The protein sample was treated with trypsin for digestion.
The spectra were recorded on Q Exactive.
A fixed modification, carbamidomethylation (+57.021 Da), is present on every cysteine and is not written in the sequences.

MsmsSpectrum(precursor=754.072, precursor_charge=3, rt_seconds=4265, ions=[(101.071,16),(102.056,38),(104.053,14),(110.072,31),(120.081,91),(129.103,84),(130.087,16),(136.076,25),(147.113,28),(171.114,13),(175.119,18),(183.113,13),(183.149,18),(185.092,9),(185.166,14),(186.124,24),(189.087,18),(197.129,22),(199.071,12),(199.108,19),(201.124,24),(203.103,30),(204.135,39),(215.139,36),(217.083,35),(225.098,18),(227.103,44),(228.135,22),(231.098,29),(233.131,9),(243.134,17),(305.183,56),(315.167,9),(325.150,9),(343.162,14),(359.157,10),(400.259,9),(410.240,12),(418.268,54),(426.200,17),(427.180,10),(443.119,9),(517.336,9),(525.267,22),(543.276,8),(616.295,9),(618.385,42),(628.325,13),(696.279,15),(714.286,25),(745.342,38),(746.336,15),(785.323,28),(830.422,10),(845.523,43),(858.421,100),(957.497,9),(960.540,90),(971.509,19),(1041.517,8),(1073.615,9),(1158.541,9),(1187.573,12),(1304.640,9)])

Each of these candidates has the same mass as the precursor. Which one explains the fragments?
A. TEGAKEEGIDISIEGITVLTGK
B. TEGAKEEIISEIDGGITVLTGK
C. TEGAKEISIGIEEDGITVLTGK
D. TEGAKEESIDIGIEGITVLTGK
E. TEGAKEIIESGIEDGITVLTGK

Best fit: B

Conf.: very high, 99%
Fragment ions:
m/z 858.421: b8
m/z 960.540: y10
m/z 129.103: y1-18
m/z 305.183: y3
m/z 418.268: y4
m/z 618.385: y6
m/z 204.135: y2
m/z 745.342: b7
m/z 102.056: imm E
m/z 215.139: int IT
m/z 217.083: int SE
m/z 203.103: a2
m/z 231.098: b2
m/z 147.113: y1
m/z 201.124: y4-17^2+
m/z 186.124: y2-18
m/z 197.129: int IT-18
m/z 228.135: int GGI
m/z 971.509: b9
m/z 189.087: int SE-28
m/z 243.134: int EI
m/z 130.087: y1-17
m/z 343.162: int IDGG
m/z 171.114: int GI
m/z 199.071: int SE-18
m/z 1187.573: b11
m/z 359.157: b4
m/z 517.336: y5
m/z 400.259: y4-18
m/z 1073.615: y11
m/z 616.295: b6
m/z 1041.517: b10-17